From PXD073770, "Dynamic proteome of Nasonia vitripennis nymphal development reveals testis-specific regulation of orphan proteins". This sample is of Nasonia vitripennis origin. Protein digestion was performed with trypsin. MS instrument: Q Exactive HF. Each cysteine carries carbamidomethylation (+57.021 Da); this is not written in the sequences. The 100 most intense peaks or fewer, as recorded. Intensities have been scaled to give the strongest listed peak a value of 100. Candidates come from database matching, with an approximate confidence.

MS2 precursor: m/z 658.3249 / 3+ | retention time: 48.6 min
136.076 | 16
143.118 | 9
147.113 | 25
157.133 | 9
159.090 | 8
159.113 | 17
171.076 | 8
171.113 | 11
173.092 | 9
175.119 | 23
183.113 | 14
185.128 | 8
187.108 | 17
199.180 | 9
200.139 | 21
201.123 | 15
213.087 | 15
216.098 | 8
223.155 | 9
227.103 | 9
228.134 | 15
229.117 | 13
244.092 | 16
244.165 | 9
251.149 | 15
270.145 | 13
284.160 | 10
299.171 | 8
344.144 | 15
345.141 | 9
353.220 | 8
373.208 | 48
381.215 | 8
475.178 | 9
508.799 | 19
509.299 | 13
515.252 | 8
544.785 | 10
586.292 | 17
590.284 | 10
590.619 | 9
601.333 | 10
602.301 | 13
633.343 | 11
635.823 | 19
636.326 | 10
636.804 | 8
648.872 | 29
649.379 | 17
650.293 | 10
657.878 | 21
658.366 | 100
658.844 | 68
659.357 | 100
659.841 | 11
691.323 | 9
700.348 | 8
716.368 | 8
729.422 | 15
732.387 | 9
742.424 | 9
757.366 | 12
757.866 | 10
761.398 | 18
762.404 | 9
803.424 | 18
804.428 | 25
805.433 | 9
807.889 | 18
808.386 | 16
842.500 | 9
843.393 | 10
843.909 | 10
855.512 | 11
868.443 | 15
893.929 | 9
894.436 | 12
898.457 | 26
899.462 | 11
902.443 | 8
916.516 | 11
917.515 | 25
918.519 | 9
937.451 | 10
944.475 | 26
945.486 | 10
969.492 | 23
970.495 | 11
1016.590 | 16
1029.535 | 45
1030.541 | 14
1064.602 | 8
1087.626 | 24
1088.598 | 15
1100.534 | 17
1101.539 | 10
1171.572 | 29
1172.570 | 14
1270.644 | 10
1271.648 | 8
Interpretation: VSTATNEVAMAHQMVVER
Certainty: secure
PTMs: none
Monoisotopic mass: 1971.9506 Da
Precursor error: +1.1 ppm
Share of listed intensity explained: 26%
Bond coverage: 13 of 17
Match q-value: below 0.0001
Observed mass: 1971.953 Da
Residues whose order the peaks leave open: T3-A4, M14-E17
Peak identities: 159.11 -> a2, 175.12 -> y1, 187.11 -> b2, 270.15 -> b3-18, 345.14 -> internal-TNE, 586.29 -> y10(2+), 633.34 -> y5, 635.82 -> y11(2+), 636.33 -> y11(2+) 13C, 700.35 -> y12(2+), 757.37 -> y13(2+), 757.87 -> y13(2+) 13C, 761.40 -> y6, 762.40 -> y6 13C, 807.89 -> y14(2+), 808.39 -> y14(2+) 13C, 893.93 -> y16(2+), 894.44 -> y16(2+) 13C, 898.46 -> y7, 899.46 -> y7 13C, 937.45 -> y17(2+), 969.49 -> y8, 970.50 -> y8 13C, 1100.53 -> y9, 1101.54 -> y9 13C, 1171.57 -> y10, 1172.57 -> y10 13C, 1270.64 -> y11, 1271.65 -> y11 13C